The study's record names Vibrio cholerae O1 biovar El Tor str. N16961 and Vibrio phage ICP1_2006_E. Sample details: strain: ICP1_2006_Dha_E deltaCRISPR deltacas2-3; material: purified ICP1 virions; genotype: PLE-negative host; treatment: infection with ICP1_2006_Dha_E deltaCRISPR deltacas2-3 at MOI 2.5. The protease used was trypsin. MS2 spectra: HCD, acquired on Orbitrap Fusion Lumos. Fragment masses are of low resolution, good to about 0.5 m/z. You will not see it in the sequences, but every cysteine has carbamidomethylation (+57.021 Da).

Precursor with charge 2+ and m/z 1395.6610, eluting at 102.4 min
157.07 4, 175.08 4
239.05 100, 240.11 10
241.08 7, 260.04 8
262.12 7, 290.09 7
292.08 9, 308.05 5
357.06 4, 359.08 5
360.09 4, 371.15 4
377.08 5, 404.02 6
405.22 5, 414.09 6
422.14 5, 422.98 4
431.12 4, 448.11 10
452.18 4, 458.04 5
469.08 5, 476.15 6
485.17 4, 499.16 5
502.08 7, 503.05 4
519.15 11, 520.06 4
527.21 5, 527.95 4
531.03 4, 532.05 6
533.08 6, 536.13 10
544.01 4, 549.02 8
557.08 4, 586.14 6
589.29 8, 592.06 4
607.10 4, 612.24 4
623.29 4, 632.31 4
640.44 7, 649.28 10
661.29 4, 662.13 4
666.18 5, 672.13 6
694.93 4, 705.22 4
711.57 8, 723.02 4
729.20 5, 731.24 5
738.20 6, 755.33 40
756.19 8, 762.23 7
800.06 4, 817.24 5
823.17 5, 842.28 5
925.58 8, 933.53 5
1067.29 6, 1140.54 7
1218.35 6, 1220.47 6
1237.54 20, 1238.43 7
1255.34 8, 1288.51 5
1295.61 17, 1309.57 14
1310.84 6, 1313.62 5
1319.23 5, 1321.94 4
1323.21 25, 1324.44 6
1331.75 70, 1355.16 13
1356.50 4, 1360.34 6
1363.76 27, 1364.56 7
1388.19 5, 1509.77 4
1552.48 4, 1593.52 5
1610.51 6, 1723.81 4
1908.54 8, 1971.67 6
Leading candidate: CESGDYQQVLTNGTPSAGYILNQFK
Est. probability: 99%
Modifications: only the fixed ones | Calculated mass: 2789.2967 Da | Precursor error: +3.9 ppm | Cleavages seen: 12 of 24 | Residues the ladder does not order: C1-E2, G4-D5, Y6-V9, L10-T11, N12-T14, S16-G18, Q23-K25
Assigned peaks: 422.14: y3; 536.13: y4; 649.28: y5; 762.23: y6; 925.58: y7; 1140.54: y10; 1237.54: y11; 1509.77: y14; 755.33: y14++; 1723.81: y16; 290.09: b2; 377.08: b3; 549.02: b5; 1067.29: b9; 519.15: y4-NH3; 632.31: y5-NH3; 1220.47: y11-NH3; 359.08: b3-H2O; 531.03: b5-H2O; 823.17: b7-NH3; 262.12: a2; 520.06: y4-NH3 M+1; 1238.43: y11 M+1